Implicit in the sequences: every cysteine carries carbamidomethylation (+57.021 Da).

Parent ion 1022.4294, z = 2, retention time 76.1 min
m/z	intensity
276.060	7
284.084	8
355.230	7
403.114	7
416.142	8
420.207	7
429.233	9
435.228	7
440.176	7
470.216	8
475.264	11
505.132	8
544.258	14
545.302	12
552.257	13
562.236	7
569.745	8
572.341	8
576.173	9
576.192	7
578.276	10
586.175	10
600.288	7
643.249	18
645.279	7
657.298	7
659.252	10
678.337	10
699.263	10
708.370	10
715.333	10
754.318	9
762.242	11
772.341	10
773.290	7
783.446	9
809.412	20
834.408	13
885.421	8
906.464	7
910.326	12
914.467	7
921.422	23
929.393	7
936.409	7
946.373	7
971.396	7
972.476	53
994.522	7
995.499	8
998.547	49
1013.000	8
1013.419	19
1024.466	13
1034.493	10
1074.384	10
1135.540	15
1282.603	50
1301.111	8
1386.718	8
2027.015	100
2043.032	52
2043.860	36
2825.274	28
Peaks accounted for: 284.084 b3-NH3, 416.142 b4, 545.302 y5, 576.173 b5, 708.370 y6, 762.242 b6, 809.412 y7, 929.393 y14++, 972.476 y8, 1013.419 precursor-H2O++, 1135.540 y9, 1282.603 y10, 2043.860 precursor
Sequence: DANDCWFYYTYAVNNK
Confidence: 99%
Mods: only the fixed ones
Formula: C93H122N22O29S
Monoisotopic mass: 2042.8469 Da
Precursor mass error: -1.3 ppm
Cleavages seen: 9 of 15
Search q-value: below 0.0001
Stretches of unproven order: D1-A2, N3-D4, A12-K16

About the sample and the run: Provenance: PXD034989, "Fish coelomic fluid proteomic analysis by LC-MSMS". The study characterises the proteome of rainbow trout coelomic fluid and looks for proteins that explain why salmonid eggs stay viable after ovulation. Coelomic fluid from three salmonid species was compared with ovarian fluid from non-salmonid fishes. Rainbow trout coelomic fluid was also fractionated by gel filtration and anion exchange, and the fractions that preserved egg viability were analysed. Peptides were produced with trypsin as the protease. Source instrument: timsTOF Pro.